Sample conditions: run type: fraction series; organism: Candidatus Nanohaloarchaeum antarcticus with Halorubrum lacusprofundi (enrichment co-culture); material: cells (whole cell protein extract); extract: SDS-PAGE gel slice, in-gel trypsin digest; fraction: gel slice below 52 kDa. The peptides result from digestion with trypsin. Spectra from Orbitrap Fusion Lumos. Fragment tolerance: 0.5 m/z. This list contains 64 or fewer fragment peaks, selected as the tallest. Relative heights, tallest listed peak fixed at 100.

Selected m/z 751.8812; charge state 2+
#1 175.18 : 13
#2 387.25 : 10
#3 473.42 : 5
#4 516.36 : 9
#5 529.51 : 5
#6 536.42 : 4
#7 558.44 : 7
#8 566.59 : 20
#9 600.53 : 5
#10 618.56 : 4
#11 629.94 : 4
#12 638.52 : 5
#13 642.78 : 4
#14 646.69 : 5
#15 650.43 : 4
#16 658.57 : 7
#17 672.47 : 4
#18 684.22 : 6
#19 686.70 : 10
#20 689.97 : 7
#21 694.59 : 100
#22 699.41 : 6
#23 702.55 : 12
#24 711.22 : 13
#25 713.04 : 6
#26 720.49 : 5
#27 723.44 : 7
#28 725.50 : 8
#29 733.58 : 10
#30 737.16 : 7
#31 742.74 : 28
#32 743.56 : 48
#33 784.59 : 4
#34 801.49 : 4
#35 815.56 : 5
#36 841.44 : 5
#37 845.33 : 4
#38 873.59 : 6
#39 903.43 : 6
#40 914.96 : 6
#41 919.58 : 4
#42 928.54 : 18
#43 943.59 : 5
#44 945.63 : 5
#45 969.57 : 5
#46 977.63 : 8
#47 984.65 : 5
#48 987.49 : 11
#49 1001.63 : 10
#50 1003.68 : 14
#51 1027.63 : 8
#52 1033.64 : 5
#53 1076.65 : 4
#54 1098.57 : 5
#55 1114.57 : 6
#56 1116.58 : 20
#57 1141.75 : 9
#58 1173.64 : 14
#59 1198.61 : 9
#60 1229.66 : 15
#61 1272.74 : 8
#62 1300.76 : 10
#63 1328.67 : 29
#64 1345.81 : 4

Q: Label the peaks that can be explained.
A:
y13^2 694.59
b13 1328.67
prec-H2O^2 742.74
b11 1116.58
y8-NH3 928.54
b12 1229.66
y1 175.18
y6 702.55
b10 987.49
a13 1300.76
y3 387.25
y4 516.36
y11-NH3 1198.61
y9-NH3 1027.63
b6 558.44
y8 945.63
y8^2 473.42
b10-H2O 969.57
b11-H2O 1098.57
b8 801.49

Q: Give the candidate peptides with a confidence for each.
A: DATGNVSRGEELVR (0.99)

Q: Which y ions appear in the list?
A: y1, y3, y4, y6, y8 and y13.

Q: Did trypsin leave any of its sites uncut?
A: 1: after R8.